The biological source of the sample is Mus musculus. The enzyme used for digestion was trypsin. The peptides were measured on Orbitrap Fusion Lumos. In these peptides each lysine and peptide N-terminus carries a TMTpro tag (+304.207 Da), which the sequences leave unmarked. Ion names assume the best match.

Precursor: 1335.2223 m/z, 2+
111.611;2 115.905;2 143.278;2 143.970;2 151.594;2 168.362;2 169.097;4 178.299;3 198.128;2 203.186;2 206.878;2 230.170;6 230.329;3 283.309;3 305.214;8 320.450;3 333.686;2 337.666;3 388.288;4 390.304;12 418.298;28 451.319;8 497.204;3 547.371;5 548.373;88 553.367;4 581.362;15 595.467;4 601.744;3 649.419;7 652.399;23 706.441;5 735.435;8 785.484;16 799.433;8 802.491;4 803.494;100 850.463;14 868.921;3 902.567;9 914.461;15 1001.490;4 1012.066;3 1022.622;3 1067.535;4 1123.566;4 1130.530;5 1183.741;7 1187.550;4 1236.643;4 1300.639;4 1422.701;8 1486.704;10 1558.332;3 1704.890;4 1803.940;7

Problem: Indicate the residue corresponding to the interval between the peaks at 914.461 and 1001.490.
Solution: The spacing of 87.029 matches serine (S), whose residue mass is 87.032.

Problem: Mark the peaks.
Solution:
m/z 451.319: y1
m/z 548.373: y2
m/z 649.419: y3
m/z 706.441: y4
m/z 803.494: y5
m/z 902.567: y6
m/z 1183.741: y9
m/z 418.298: b1
m/z 581.362: b2
m/z 652.399: b3
m/z 799.433: b4
m/z 914.461: b5
m/z 1001.490: b6
m/z 1130.530: b7
m/z 1187.550: b8
m/z 1300.639: b9
m/z 1486.704: b11
m/z 785.484: y5-18
m/z 735.435: b4-64
m/z 850.463: b5-64
m/z 1236.643: b9-64
m/z 1422.701: b11-64
m/z 390.304: a1
m/z 553.367: a2
m/z 169.097: int PA
m/z 305.214: tag ion

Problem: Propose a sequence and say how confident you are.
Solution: IYAM(ox)N(deam)SEGLGEPALVPGTPK
Confidence: 0.99
Alternative assignments: none close

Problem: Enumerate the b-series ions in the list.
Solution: b1, b2, b3, b4, b5, b6, b7, b8, b9 and b11.